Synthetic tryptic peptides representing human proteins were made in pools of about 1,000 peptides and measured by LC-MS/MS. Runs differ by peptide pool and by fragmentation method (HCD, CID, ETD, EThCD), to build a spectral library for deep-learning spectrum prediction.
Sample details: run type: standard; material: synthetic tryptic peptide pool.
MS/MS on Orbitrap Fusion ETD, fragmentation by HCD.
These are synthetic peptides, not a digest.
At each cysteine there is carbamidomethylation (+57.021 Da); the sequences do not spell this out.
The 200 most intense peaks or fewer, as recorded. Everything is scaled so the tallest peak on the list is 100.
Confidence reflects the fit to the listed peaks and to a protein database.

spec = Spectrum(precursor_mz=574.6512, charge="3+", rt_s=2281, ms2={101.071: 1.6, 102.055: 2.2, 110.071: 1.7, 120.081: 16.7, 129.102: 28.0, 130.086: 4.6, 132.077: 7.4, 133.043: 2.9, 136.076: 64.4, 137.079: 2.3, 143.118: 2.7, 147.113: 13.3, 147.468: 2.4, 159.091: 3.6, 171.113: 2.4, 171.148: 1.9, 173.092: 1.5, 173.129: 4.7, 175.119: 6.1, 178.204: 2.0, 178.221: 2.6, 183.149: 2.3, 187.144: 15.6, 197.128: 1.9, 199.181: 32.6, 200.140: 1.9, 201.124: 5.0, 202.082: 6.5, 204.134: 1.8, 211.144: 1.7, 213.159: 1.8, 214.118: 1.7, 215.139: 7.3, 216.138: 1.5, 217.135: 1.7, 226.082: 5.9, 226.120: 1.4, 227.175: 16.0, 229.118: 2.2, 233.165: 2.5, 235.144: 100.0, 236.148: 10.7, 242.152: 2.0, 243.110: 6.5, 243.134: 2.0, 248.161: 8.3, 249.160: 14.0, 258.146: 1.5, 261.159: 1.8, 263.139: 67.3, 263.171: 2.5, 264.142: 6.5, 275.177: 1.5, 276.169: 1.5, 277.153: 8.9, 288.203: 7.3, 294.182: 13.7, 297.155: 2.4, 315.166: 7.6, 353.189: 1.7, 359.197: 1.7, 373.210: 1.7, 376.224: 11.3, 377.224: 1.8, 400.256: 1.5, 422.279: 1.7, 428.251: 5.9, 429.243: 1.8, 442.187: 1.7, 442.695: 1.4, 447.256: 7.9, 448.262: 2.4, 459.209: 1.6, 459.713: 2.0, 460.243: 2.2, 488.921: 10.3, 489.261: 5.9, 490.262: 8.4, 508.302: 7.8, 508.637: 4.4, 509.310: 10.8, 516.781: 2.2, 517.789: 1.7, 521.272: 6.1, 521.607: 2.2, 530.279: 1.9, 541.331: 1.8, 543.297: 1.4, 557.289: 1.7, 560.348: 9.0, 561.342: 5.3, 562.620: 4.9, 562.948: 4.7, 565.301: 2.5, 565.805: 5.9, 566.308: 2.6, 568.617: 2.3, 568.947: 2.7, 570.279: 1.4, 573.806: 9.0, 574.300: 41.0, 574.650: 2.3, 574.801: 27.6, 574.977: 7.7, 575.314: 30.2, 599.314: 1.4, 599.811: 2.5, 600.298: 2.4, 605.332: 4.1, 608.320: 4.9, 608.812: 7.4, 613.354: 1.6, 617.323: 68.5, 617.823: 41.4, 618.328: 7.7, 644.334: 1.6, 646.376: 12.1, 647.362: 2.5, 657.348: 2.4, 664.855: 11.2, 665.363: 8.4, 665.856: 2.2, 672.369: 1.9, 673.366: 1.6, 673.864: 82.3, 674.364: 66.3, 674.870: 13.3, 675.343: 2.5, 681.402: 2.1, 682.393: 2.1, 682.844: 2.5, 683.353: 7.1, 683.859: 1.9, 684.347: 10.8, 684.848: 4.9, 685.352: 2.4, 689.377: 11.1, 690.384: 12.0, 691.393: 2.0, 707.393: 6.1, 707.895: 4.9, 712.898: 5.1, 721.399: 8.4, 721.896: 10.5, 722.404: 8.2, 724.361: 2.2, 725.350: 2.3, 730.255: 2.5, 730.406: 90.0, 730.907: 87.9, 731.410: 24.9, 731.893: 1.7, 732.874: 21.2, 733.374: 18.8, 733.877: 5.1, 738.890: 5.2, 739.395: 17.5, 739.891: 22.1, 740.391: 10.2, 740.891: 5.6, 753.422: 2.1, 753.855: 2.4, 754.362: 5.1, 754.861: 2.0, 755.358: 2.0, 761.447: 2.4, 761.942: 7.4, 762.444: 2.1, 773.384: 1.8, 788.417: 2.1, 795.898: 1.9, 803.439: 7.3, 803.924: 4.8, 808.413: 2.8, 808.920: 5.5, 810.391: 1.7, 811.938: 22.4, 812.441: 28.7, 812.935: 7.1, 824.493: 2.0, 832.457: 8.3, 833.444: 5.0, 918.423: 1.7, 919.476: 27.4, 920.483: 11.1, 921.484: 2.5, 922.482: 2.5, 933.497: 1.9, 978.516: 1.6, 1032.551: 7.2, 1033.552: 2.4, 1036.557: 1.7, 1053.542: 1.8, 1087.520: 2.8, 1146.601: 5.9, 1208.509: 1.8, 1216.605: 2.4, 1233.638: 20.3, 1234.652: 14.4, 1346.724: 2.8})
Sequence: VYIISNLSWHSKFK
Reliability: near certain
PTMs: none | Calculated monoisotopic mass: 1720.9301 Da | Mass error: +1.0 ppm | Matched intensity: 66% | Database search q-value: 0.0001 | Measured neutral mass: 1720.932 Da | Order taken from the database: none
Assigned peaks: 147.113 y1; 294.182 y2; 422.279 y3; 509.310 y4; 646.376 y5; 832.457 y6; 919.476 y7; 460.243 y7²⁺; 1032.551 y8; 516.781 y8²⁺; 1146.601 y9; 1233.638 y10; 617.323 y10²⁺; 1346.724 y11; 673.864 y11²⁺; 730.406 y12²⁺; 811.938 y13²⁺; 263.139 b2; 376.224 b3; 690.384 b6; 788.417 b13²⁺; 129.102 y1-H2O; 130.086 y1-NH3; 276.169 y2-H2O; 277.153 y2-NH3; 565.301 y9-NH3²⁺; 1216.605 y10-NH3; 608.320 y10-H2O²⁺; 608.812 y10-NH3²⁺; 664.855 y11-H2O²⁺; 721.399 y12-H2O²⁺; 721.896 y12-NH3²⁺; 672.369 b6-H2O; 235.144 a2; 574.650 prec³⁺; 173.129 int(IS-CO); 199.181 int(II-CO); 201.124 int(IS); 202.082 int(SN); 216.138 int(SK); 227.175 int(II); 297.155 int(ISN-H2O); 315.166 int(ISN); 353.189 int(HSK); 428.251 int(IISN); 110.071 imm. H; 120.081 imm. F; 136.076 imm. Y; 159.091 imm. W; 137.079 imm. Y iso1; 236.148 a2 iso1; 264.142 b2 iso1; 377.224 b3 iso1; 617.823 y10²⁺ iso1; 618.328 y10²⁺ iso2; 665.363 y11-H2O²⁺ iso1; 665.856 y11-H2O²⁺ iso2; 673.366 b6-H2O iso1; 674.364 y11²⁺ iso1; 674.870 y11²⁺ iso2; 691.393 b6 iso1; 722.404 y12-NH3²⁺ iso1; 730.907 y12²⁺ iso1; 731.410 y12²⁺ iso2; 812.441 y13²⁺ iso1; 812.935 y13²⁺ iso2; 920.483 y7 iso1; 921.484 y7 iso2; 922.482 y7 iso3; 1033.552 y8 iso1; 1234.652 y10 iso1